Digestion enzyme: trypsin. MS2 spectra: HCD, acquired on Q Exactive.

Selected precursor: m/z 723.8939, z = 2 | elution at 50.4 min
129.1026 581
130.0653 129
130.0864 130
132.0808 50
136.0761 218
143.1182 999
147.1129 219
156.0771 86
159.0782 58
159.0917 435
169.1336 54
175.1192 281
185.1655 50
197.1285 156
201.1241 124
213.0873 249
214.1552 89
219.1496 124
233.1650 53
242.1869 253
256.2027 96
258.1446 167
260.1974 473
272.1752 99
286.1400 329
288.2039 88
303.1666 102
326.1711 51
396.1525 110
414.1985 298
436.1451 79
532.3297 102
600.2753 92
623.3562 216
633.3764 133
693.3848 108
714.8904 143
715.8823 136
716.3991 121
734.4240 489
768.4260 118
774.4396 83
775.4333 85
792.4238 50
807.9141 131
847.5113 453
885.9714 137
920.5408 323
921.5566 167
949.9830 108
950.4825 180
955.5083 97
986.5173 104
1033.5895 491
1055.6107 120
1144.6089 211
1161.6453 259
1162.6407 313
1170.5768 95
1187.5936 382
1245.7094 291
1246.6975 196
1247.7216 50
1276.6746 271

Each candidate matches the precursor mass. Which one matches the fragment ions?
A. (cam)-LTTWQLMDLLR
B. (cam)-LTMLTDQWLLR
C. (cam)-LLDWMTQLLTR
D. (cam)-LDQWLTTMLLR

D = (cam)-LDQWLTTMLLR.

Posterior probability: 85%
Explained peaks:
a_1 143.1182
imm W 159.0917
y_1 175.1192
a_2 258.1446
b_2 286.1400
y_2 288.2039
b_3 414.1985
y_4 532.3297
b_4 600.2753
y_5 633.3764
p-H2O++ 714.8904
y_6 734.4240
y_7 847.5113
y_8 1033.5895
y_9 1161.6453
y_9 iso1 1162.6407
y_10 1276.6746